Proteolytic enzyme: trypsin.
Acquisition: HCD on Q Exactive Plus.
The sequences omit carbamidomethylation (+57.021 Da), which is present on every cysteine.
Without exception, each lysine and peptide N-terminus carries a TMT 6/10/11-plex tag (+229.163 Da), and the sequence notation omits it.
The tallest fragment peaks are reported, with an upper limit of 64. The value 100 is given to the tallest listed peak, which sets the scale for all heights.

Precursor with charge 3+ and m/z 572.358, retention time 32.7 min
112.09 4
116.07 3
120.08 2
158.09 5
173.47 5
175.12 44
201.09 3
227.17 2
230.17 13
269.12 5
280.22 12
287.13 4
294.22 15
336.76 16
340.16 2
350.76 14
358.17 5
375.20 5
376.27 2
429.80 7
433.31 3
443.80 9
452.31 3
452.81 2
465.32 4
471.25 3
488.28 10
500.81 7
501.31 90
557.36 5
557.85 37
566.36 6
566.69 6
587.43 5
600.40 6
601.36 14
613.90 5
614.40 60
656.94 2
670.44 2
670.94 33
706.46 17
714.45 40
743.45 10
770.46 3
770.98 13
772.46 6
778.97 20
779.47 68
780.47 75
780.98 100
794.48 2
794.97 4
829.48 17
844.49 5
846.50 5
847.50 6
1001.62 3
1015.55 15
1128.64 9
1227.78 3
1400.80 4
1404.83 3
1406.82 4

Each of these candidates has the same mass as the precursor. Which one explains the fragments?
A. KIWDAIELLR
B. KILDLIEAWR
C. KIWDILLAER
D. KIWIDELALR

Selected: C, KIWDILLAER. Number of matched b and y ions: 12 for A, 7 for B, 20 for C and 12 for D.

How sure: very high, 99%
Assignments: 175.12 y1, 375.20 y3, 488.28 y4, 601.36 y5, 714.45 y6, 829.48 y7, 1015.55 y8, 1128.64 y9, 587.43 b1, 294.22 b1 2+, 350.76 b2 2+, 443.80 b3 2+, 1001.62 b4, 501.31 b4 2+, 557.85 b5 2+, 1227.78 b6, 614.40 b6 2+, 670.94 b7 2+, 706.46 b8 2+, 770.98 b9 2+, 158.09 y1-NH3, 287.13 y2-NH3, 358.17 y3-NH3, 471.25 y4-NH3, 566.36 p-H2O 3+, 201.09 internal-AE, 227.17 internal-IL, 112.09 R-NH3 immonium, 230.17 whole tag, 566.69 p-H2O 3+ M+1